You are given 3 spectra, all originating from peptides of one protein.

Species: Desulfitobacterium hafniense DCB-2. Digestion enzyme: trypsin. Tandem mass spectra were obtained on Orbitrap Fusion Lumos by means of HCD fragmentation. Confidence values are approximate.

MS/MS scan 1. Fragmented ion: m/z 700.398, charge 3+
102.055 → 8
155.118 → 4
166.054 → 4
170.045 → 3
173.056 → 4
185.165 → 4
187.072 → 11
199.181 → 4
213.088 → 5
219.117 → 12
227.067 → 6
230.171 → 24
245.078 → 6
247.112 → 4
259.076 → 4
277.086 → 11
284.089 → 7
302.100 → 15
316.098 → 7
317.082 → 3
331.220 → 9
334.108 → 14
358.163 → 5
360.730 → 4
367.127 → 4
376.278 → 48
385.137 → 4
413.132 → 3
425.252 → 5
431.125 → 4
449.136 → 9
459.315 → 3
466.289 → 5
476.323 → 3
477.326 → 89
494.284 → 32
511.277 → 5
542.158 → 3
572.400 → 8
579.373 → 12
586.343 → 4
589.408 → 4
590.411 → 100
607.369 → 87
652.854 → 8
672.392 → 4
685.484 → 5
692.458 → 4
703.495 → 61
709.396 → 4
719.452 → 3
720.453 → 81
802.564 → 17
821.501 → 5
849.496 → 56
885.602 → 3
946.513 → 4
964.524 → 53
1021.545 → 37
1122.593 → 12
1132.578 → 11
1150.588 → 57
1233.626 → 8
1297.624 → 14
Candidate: (tmt)-TYIIEDGEM(ox)VILTK(tmt)
Match probability: 99%
Ion assignments:
102.055,immonium E
173.056,int DG
187.072,int GE
219.117,int M(ox)V-CO
227.067,int ED-H2O
230.171,tag ion
245.078,int ED
247.112,int M(ox)V
259.076,int EM(ox)-H2O
277.086,int EM(ox)
284.089,int EDG-H2O
302.100,int EDG
316.098,int GEM(ox)-H2O
331.220,b1
334.108,int GEM(ox)
358.163,int IED
376.278,y1
449.136,int DGEM(ox)
459.315,y2-H2O
466.289,a2
477.326,y2
494.284,b2
572.400,y3-H2O
579.373,a3
590.411,y3
607.369,b3
685.484,y4-H2O
692.458,a4
703.495,y4
720.453,b4
802.564,y5
821.501,a5
849.496,b5
885.602,y6-CH4SO
946.513,b6-H2O
964.524,b6
1021.545,b7
1122.593,a8
1132.578,b8-H2O
1150.588,b8
1233.626,b9-CH4SO
1297.624,b9

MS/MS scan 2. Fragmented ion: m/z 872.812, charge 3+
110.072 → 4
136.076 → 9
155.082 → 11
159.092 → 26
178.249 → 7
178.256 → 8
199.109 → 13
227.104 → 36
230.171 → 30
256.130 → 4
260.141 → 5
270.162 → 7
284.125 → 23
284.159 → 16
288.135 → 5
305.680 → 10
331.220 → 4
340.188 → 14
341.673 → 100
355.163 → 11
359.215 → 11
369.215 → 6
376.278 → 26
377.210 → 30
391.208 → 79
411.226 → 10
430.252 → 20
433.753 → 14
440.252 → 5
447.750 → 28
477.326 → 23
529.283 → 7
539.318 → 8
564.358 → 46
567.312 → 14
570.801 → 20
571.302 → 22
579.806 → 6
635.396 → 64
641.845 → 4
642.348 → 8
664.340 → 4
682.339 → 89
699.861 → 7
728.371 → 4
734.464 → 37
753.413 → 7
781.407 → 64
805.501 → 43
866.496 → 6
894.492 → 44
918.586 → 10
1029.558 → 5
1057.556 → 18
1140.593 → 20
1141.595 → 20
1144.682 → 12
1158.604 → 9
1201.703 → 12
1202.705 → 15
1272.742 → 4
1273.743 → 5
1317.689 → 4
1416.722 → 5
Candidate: (tmt)-EAHDVIYTWAGPEIAVASTK(tmt)
Match probability: 99%
Ion assignments:
110.072,immonium H
136.076,immonium Y
155.082,int GP
159.092,immonium W
199.109,int PE-CO
227.104,int PE
230.171,tag ion
260.141,int TW-CO
284.125,int GPE
284.159,b3++
288.135,int TW
331.220,a1
340.188,int PEI
341.673,b4++
355.163,int AGPE
359.215,b1
376.278,y1
391.208,b5++
411.226,int PEIA
430.252,b2
447.750,b6++
477.326,y2
529.283,b7++
539.318,a3
564.358,y3
567.312,b3
570.801,b8-H2O++
571.302,b8-H2O++ isotope
579.806,b8++
635.396,y4
682.339,b4
734.464,y5
753.413,a5
781.407,b5
805.501,y6
866.496,a6
894.492,b6
918.586,y7
1029.558,a7
1057.556,b7
1140.593,b8-H2O
1141.595,b8-H2O isotope
1144.682,y9
1158.604,b8
1201.703,y10
1202.705,y10 isotope
1272.742,y11
1273.743,y11 isotope

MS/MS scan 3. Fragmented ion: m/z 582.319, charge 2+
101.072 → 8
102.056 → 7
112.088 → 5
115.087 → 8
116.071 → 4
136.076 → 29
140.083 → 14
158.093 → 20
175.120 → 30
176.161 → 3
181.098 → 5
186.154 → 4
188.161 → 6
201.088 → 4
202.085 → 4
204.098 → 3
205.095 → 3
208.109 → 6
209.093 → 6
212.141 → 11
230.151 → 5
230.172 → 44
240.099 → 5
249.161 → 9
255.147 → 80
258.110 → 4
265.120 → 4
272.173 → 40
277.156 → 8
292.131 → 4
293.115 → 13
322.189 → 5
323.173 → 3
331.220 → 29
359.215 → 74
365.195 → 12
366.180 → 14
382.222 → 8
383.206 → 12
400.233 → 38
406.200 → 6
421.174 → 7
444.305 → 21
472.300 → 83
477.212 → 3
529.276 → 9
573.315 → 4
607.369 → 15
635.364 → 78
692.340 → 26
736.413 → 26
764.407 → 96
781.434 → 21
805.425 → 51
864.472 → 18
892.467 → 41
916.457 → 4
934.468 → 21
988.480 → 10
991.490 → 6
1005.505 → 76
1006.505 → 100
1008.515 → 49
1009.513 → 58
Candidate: (tmt)-EIYEQPR
Match probability: 99%
Ion assignments:
101.072,immonium Q
102.056,immonium E
112.088,immonium R-NH3
136.076,immonium Y
158.093,y1-NH3
175.120,y1
230.172,tag ion
240.099,int EQ-H2O
249.161,int IY-CO
255.147,y2-NH3
258.110,int EQ
265.120,int YE-CO
272.173,y2
277.156,int IY
293.115,int YE
331.220,a1
359.215,b1
382.222,y3-H2O
383.206,y3-NH3
400.233,y3
406.200,int IYE
421.174,int YEQ
444.305,a2
472.300,b2
529.276,y4
573.315,precursor-H2O++
607.369,a3
635.364,b3
692.340,y5
736.413,a4
764.407,b4
805.425,y6
864.472,a5
892.467,b5

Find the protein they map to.
Glutamine--fructose-6-phosphate aminotransferase [isomerizing] (glmS, B8FX13).

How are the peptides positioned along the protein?
TYIIEDGEMVILTK (203-216), EIYEQPR (255-261), EAHDVIYTWAGPEIAVASTK (382-401).

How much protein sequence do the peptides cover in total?
Residue count: 41 covered of 607 total (7%).